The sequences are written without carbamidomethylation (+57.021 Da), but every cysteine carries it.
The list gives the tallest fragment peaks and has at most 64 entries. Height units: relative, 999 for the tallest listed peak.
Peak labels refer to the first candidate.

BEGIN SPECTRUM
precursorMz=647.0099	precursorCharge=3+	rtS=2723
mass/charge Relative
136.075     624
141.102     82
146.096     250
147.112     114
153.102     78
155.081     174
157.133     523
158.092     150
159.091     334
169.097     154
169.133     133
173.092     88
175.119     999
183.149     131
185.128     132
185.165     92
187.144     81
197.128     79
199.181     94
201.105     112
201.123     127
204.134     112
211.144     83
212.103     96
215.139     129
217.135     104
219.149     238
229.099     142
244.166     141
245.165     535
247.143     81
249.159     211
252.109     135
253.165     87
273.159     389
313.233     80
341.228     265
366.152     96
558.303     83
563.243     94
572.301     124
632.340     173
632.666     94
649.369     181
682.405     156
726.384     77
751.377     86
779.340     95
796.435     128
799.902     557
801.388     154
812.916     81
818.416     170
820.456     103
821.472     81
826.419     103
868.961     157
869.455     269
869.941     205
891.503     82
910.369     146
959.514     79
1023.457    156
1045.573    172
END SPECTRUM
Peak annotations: 136.075: immonium Y, 141.102: PA-CO internal, 157.133: a2, 158.092: y1-NH3, 169.097: PA internal, 175.119: y1, 183.149: LP-CO internal, 185.128: b2, 187.144: TL-CO internal, 197.128: TL-H2O internal, 201.105: PM-CO internal, 211.144: LP internal, 215.139: TL internal, 229.099: PM internal, 313.233: a3, 341.228: b3, 572.301: b11^2, 632.340: y5-NH3, 649.369: y5, 682.405: b6, 751.377: y13^2, 796.435: y6, 799.902: y14^2, 826.419: b15^2
Best match: AIRPMLPAAAEFPYTLR + a sodium ion in place of a proton (+21.982 Da) (site open) - 0.90
Precursor neutral mass: 1938.008 Da

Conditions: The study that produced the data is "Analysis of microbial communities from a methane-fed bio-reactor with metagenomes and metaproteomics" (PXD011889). Microbial communities from a methane-fed bioreactor using selenate as the electron acceptor were studied to link community members to methane oxidation and selenate reduction. Metagenomes from biological replicates served as the protein database for metaproteomic detection of expressed proteins. Sample details: organism: bioreactor microbial community (Methylocystis, Pseudoxanthomonas, Meiothermus); treatment: methane with selenate as electron acceptor. Enzymatic digestion was performed using trypsin. Instrument and fragmentation method: Q Exactive Plus, HCD.